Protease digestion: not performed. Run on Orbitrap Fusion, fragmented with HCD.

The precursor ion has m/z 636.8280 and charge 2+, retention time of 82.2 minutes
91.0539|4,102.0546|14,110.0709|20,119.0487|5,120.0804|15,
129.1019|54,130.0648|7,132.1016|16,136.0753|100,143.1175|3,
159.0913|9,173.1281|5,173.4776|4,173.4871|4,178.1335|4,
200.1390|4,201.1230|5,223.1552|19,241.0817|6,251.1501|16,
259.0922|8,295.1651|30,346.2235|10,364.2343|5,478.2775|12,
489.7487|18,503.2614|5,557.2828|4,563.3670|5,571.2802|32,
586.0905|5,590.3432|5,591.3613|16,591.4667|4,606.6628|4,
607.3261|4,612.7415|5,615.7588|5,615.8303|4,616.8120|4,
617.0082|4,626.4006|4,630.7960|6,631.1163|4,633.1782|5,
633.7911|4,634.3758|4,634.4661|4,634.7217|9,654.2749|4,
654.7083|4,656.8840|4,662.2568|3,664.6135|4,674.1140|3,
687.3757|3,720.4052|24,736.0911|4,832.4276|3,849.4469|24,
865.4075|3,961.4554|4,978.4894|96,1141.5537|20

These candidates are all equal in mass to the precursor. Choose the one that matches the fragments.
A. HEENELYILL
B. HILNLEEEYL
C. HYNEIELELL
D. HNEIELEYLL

Answer: B, HILNLEEEYL.

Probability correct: 99%
Peaks accounted for:
- E immonium, 102.0546
- H immonium, 110.0709
- y(1), 132.1016
- Y immonium, 136.0753
- a(2), 223.1552
- internal EE-H2O, 241.0817
- b(2), 251.1501
- internal EE, 259.0922
- y(2), 295.1651
- b(3)-H2O, 346.2235
- b(3), 364.2343
- b(4), 478.2775
- b(8)++, 489.7487
- a(5), 563.3670
- b(9)++, 571.2802
- b(5), 591.3613
- b(6), 720.4052
- b(7)-NH3, 832.4276
- b(7), 849.4469
- b(8)-NH3, 961.4554
- b(8), 978.4894
- b(9), 1141.5537